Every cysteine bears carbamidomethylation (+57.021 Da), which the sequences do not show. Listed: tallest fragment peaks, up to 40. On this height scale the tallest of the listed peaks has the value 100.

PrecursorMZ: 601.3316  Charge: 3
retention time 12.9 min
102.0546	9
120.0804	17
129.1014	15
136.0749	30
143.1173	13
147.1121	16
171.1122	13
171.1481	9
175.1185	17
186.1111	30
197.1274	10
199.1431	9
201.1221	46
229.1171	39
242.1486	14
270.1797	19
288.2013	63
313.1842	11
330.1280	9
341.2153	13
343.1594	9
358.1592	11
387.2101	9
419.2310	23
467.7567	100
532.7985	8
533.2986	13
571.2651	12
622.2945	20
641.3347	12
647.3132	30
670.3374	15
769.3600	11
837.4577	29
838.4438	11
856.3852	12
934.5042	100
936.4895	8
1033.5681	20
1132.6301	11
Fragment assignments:
| m/z | ion |
|---|---|
| 934.5042 | y8 |
| 467.7567 | y8(2+) |
| 288.2013 | y2 |
| 201.1221 | a2 |
| 229.1171 | b2 |
| 647.3132 | int PPVTHD |
| 837.4577 | y7 |
| 419.2310 | y7(2+) |
| 1033.5681 | y9 |
| 270.1797 | int AVV |
| 175.1185 | y1 |
| 670.3374 | b7 |
| 242.1486 | int AAV |
| 171.1122 | int AV |
| 341.2153 | int AAVV |
| 143.1173 | int AV-CO |
| 641.3347 | y5 |
| 571.2651 | b6 |
| 1132.6301 | y10 |
| 358.1592 | b3 |
| 313.1842 | int AAAV |
| 197.1274 | int VP |
| 330.1280 | int EEA |
| 102.0546 | imm. E |
| 343.1594 | int EAAA |
| 171.1481 | int VV-CO |
| 199.1431 | int VV |
ID: VEEAAAVVVPPVTHDIR (confidence 0.99)
Modified residues: none
Molecular formula: C80H132N22O25
Theoretical neutral mass: 1800.9734 Da
Explained intensity: 77%
Backbone bonds with an ion: 10 of 16
Protein: SnoaL-like domain-containing protein (DDB_G0290603, Q54FT2)
Protein positions: 345-361
Measured neutral mass: 1800.973 Da
Residues whose order the peaks leave open: V1-E2, P11-V12, T13-D15

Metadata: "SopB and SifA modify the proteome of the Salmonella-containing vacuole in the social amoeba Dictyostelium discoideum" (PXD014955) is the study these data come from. The study's record names Dictyostelium discoideum and Salmonella enterica subsp. enterica serovar Typhimurium str. 14028S. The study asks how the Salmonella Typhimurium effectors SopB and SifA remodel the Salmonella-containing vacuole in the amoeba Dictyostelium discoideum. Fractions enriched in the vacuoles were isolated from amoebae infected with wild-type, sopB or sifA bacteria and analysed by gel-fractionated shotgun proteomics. Sample details: fraction: gel slice 4. Digestion was done with trypsin. Which instrument and fragmentation? Q Exactive and HCD.